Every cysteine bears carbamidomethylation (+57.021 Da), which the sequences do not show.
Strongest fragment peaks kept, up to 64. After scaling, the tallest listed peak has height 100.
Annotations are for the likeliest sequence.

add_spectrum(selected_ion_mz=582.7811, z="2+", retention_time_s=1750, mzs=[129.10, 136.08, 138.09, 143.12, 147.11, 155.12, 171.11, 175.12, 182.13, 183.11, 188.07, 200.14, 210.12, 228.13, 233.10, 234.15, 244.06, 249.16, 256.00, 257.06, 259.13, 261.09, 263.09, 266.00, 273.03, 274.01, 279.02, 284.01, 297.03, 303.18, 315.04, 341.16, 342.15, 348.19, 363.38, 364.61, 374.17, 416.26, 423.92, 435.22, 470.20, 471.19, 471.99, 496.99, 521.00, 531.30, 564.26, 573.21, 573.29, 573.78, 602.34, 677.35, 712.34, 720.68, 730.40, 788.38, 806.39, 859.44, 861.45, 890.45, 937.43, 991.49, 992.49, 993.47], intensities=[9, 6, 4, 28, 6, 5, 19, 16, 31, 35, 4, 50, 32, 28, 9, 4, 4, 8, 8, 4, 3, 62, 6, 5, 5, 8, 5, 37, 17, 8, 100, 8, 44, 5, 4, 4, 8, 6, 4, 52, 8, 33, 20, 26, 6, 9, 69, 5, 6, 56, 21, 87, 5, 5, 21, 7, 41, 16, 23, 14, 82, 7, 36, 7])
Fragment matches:
mz,ion
147.11,y1
234.15,y2
348.19,y3
435.22,y4
564.26,y5
677.35,y6
806.39,y7
937.43,y8
228.13,b2
129.10,y1-H2O
788.38,y7-H2O
210.12,b2-H2O
341.16,b3-H2O
342.15,b3-NH3
470.20,b4-H2O
471.19,b4-NH3
712.34,b6-H2O
200.14,a2
573.78,p-H2O++
233.10,int(ME-CO)
261.09,int(ME)
374.17,int(MEL)
Best hit: QVMELESNSK
ID confidence: confident, 99%
Elemental formula: C47H81N13O19S; Monoisotopic mass: 1163.5492 Da; Mass error: -1.4 ppm; Source protein: Angiopoietin-related protein 7 (ANGPTL7, O43827); Position in protein: 80-89; Observed mass: 1163.548 Da; Order not shown by the fragments: Q1-V2

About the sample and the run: organism=Homo sapiens. The fragmentation method was HCD.